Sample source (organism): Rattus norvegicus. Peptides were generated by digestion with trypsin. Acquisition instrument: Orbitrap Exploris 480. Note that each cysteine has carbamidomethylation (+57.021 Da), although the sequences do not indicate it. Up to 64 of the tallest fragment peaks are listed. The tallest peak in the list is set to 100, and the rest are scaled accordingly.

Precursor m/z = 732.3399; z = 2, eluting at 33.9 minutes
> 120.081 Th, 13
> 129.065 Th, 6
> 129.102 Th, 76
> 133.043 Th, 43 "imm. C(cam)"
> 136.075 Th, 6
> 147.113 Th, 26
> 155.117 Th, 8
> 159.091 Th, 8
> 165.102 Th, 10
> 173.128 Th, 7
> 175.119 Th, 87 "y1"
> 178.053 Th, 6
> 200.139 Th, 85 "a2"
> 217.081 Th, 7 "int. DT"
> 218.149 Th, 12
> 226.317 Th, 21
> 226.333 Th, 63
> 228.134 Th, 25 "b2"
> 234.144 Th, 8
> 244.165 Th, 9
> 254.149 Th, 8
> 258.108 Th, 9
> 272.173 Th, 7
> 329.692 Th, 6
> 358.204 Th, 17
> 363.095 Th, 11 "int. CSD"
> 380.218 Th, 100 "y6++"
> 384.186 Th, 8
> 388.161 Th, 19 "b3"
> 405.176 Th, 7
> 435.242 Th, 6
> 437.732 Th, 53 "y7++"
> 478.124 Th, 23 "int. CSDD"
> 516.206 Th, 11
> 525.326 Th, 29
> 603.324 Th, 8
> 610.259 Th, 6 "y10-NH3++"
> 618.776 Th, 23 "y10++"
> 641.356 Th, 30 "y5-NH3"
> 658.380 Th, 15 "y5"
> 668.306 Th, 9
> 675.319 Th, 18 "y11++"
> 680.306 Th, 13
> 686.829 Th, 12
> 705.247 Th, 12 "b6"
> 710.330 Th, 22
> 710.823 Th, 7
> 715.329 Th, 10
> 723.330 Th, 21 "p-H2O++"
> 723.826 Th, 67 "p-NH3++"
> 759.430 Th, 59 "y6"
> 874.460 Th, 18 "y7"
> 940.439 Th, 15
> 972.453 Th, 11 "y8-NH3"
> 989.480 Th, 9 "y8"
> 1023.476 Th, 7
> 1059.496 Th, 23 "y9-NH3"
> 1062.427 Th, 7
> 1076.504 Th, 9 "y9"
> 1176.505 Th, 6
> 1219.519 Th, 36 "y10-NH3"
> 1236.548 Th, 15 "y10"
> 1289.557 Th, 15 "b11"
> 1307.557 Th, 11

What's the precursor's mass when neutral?
Subtract 1.00728 from the m/z and multiply the result by 2: 1462.665 Da.

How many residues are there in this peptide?
It contains 12 residues.

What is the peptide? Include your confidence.
NLCSDDTPMVRR
Est. probability: 0.99

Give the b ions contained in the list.
b2, b3, b6 and b11.